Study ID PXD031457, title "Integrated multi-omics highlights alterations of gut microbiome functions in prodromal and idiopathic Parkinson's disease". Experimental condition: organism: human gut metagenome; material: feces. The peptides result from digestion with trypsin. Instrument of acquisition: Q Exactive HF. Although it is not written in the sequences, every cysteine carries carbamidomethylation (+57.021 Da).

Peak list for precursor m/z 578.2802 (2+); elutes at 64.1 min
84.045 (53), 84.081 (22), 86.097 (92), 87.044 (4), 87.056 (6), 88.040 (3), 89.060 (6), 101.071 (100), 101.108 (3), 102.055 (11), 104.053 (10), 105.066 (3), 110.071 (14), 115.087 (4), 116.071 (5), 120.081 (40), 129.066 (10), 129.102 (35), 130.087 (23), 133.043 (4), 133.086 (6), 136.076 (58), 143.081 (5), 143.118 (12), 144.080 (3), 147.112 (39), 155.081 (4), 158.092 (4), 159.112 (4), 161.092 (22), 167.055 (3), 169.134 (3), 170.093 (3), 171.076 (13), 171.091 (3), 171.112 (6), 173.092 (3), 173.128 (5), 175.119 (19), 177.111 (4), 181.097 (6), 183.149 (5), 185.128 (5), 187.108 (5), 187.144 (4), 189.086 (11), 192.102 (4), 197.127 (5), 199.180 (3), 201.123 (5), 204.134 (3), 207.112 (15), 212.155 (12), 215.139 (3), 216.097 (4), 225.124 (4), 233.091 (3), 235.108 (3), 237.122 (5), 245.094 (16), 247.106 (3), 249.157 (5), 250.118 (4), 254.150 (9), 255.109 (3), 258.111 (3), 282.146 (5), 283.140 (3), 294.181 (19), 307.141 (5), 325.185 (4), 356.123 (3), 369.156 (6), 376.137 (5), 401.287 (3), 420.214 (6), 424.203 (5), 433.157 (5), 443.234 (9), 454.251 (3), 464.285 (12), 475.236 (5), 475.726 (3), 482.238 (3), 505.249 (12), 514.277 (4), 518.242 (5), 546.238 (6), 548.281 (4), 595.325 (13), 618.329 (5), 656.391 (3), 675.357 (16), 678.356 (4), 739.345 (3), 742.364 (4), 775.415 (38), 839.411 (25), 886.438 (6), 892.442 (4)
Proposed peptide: TSQPM[+15.9949]MGIFK (firm)
Molecular formula: C50H82N12O15S2; Theoretical neutral mass: 1154.5464 Da; Precursor mass error: -0.5 ppm; Share of listed intensity explained: 56%; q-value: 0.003; Measured neutral mass: 1154.546 Da
Identified fragments:
ion	m/z
y_1 +K	147.112
y_2 +F	294.181
y_4 +GI	464.285
y_5 +M	595.325
y_6 +M[+15.9949]	742.364
y_7 +P	839.411
y_7 2+	420.214
b_2 +TS	189.086
y_1-H2O	129.102
y_1-NH3	130.087
y_6-CH4SO	678.356
y_7-CH4SO	775.415
y_8-NH3 2+	475.726
b_2-H2O	171.076
a_2	161.092
int(PM[+15.9949]M)	376.137
int(PM[+15.9949]MG)	433.157
int(PM[+15.9949]MGI)	546.238
imm. Q-NH3	84.045
imm. K-NH3	84.081
imm. L/I	86.097
imm. Q	101.071
imm. K	101.108
imm. M	104.053
imm. F	120.081